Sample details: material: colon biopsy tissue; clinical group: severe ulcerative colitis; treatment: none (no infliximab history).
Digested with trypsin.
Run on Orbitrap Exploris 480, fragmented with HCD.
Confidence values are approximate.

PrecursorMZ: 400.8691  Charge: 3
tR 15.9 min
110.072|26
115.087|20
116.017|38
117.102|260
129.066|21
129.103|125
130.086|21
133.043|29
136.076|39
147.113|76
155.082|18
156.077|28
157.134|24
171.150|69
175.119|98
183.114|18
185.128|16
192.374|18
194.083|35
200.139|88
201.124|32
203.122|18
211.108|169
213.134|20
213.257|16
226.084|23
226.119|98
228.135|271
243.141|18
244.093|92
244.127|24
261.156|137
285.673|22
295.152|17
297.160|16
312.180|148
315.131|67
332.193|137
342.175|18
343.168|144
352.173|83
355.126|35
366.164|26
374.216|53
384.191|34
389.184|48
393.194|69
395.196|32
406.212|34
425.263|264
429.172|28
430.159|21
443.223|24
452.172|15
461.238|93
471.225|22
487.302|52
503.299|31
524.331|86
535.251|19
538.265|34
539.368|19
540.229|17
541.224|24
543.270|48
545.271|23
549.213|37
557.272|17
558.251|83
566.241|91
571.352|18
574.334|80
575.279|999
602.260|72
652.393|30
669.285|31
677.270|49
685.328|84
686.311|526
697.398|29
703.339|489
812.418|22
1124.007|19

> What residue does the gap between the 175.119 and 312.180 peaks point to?
The match is histidine (H): gap 137.061, residue mass 137.059.

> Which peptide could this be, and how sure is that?
1. PQYC[Carbamidomethyl]QVIHR: 99%

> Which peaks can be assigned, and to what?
[(110.072, "imm H"), (133.043, "imm C(cam)"), (136.076, "imm Y"), (175.119, "y1+"), (213.134, "y3++"), (226.119, "b2+"), (295.152, "y2-NH3+"), (312.180, "y2+"), (389.184, "b3+"), (395.196, "precursor-NH3+++"), (425.263, "y3+"), (524.331, "y4+"), (549.213, "b4+"), (652.393, "y5+"), (677.270, "b5+"), (812.418, "y6+")]

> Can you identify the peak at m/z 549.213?
The signal at m/z 549.213 corresponds to b4+, namely the first 4 residues (PQYC), charge 1+.

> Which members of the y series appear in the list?
y1, y2, y3, y4, y5 and y6.

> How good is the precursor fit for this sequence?
Taking 400.8696 as the calculated m/z, the error equals -1.2 ppm.